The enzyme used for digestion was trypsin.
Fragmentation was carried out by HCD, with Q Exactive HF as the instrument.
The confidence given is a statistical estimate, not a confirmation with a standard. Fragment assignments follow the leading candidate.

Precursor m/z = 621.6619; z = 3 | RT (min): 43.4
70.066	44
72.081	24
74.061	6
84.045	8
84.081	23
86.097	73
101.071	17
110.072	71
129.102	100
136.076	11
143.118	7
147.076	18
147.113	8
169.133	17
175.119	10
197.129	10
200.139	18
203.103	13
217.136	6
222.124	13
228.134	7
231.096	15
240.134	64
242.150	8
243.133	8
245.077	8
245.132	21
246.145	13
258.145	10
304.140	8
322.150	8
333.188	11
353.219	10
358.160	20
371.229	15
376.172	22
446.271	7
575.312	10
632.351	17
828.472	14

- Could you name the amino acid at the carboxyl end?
  R, that is, arginine.

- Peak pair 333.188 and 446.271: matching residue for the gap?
  The spacing of 113.083 matches leucine or isoleucine (L/I), whose residue mass is 113.084.

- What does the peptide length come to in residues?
  16 residues.

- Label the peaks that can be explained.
  175.119 y1 | 333.188 y3 | 446.271 y4 | 632.351 y5 | 828.472 y7 | 575.312 y10²⁺ | 258.145 b2 | 371.229 b3 | 240.134 b2-H2O | 353.219 b3-H2O | 169.133 internal VP-CO | 197.129 internal VP | 243.133 internal IE | 245.077 internal ED | 304.140 internal PSH-H2O | 322.150 internal PSH | 358.160 internal IED | 70.066 immonium P | 72.081 immonium V | 74.061 immonium T | 84.045 immonium E-H2O | 84.081 immonium K-NH3 | 86.097 immonium L/I | 110.072 immonium H

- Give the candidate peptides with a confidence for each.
  EKIEDVPSHPVWLGTR
Est. probability: 99%

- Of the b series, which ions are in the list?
  b2 and b3.

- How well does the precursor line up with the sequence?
  That is an error of -2.6 ppm, since the calculated m/z is 621.6635.